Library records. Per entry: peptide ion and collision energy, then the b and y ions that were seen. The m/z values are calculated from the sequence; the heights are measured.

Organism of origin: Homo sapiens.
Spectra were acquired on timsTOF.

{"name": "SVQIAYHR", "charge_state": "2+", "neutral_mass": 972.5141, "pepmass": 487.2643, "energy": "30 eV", "mz": [659.362, 475.241, 799.410, 787.421, 546.278, 312.178, 315.166], "RelativeIntensity": [100, 49, 43, 42, 41, 39, 39], "label": ["y5", "y3", "b7", "y6", "y4", "y2", "b3"]}

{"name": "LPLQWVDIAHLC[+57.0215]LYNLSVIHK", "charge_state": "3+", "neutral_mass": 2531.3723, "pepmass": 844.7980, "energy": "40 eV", "mz": [852.461, 1041.054, 918.977, 748.906, 723.882, 948.014, 638.366, 680.376, 780.424, 965.545, 784.424, 452.287, 587.324, 397.256, 284.172, 496.324, 643.866, 1105.083, 1019.035, 1161.625, 1068.569, 696.440, 810.483, 324.228, 211.144, 1359.745, 1246.661], "RelativeIntensity": [100, 98, 83, 82, 73, 73, 71, 70, 70, 69, 65, 59, 59, 58, 58, 55, 55, 55, 54, 50, 48, 46, 44, 40, 37, 35, 18], "label": ["b7", "y17^2+", "b15^2+", "y12^2+", "b12^2+", "y16^2+", "b5", "y11^2+", "b13^2+", "b8", "y13^2+", "b4", "b10^2+", "y3", "y2", "y4", "b11^2+", "y18^2+", "b17^2+", "y19^2+", "b18^2+", "y6", "y7", "b3", "b2", "y11", "y10"]}

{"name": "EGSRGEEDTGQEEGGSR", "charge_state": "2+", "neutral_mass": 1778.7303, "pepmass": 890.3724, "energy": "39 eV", "mz": [1164.476, 376.194, 1035.434, 860.338, 1275.508], "RelativeIntensity": [100, 60, 58, 51, 11], "label": ["y11", "y4", "y10", "b8", "b12"]}

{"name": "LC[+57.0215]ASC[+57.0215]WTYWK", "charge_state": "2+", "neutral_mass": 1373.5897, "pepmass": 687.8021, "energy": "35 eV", "mz": [1030.445, 1101.482, 597.303, 778.301, 496.255, 1261.513, 345.159, 333.192, 943.413, 592.222, 783.382], "RelativeIntensity": [100, 55, 49, 49, 45, 41, 35, 32, 27, 21, 18], "label": ["y7", "y8", "y4", "b6", "y3", "y9", "b3", "y2", "y6", "b5", "y5"]}

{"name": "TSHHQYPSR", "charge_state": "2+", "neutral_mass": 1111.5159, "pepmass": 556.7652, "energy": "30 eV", "mz": [522.267, 359.204, 924.443, 787.385, 326.146, 650.326, 591.263, 463.205, 754.327], "RelativeIntensity": [100, 90, 78, 70, 69, 65, 57, 48, 21], "label": ["y4", "y3", "y7", "y6", "b3", "y5", "b5", "b4", "b6"]}

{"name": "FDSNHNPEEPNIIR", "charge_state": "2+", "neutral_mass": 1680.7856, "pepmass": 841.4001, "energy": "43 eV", "mz": [401.287, 967.521, 464.178, 715.279, 612.383, 870.468, 601.237, 1081.564], "RelativeIntensity": [100, 85, 80, 80, 74, 57, 43, 21], "label": ["y3", "y8", "b4", "b6", "y5", "y7", "b5", "y9"]}